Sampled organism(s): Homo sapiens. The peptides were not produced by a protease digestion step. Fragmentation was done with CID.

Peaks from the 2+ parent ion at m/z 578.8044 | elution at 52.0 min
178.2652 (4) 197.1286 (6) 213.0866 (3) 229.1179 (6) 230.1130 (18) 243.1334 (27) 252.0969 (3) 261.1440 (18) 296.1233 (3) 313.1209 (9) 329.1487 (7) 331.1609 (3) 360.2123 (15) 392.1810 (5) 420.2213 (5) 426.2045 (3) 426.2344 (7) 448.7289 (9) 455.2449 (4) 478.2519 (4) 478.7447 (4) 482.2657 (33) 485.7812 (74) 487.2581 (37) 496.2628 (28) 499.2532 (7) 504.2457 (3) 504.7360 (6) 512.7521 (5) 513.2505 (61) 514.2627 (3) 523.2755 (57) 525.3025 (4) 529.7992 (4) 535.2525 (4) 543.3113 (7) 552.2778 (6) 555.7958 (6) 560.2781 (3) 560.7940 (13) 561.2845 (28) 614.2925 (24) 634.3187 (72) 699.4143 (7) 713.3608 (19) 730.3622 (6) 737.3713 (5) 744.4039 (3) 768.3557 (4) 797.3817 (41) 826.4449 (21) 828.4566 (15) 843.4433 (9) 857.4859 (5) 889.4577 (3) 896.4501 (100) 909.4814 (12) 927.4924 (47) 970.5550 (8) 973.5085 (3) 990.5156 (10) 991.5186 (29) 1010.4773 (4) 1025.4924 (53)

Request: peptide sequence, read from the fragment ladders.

The precursor is at m/z 578.8044, its charge is 2+, and its neutral mass is 1155.594 Da.

y ions read from the C-terminal end; the starting point is water plus a proton (19.018):
y2 329.1487: +310.1309 = a gap, perhaps F + Y
y4 614.2925: +285.1438 = a gap, perhaps E + R, or V + W
y5 713.3608: +99.0683 = V
y6 826.4449: +113.0841 = L/I
y7 927.4924: +101.0475 = T
Subtracting the last y ion from MH+: 229.11 = a gap, perhaps Q + T

b series read N-terminus first; origin at a proton (1.007):
b2 230.1130: +229.1057 = a gap, perhaps Q + T
b3 331.1609: +101.0479 = T
b5 543.3113: +212.1504 = a gap, perhaps L/I + V
b6 699.4143: +156.1030 = R
b7 828.4566: +129.0423 = E
b8 991.5186: +163.0620 = Y
From the final b ion to the full peptide (MH+, water subtracted): 147.07 = F

These steps get as far as (229.1057 Da)TLVREYF, leaving the gaps open. Any L could be I.

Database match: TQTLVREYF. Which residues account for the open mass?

TQ weighs 229.106, for the gap of 229.1057.
Peptide mass: 1155.592 Da (calculated).

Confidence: 0.99
Peak annotations: 213.0866 b2-17, 230.1130 b2, 329.1487 y2, 331.1609 b3, 426.2344 b4-18, 455.2449 y7-18^2, 487.2581 b8-18^2, 496.2628 b8^2, 525.3025 b5-18, 543.3113 b5, 614.2925 y4, 699.4143 b6, 713.3608 y5, 826.4449 y6, 828.4566 b7, 909.4814 y7-18, 927.4924 y7, 973.5085 b8-18, 991.5186 b8
Likely co-fragmented peptide: KYQDVYVEL, charge 2, m/z 578.80; its peaks: 261.1440 y2, 360.2123 y3, 420.2213 b3, 523.2755 y4, 535.2525 b4, 634.3187 b5, 737.3713 y6, 797.3817 b6, 896.4501 b7, 1025.4924 b8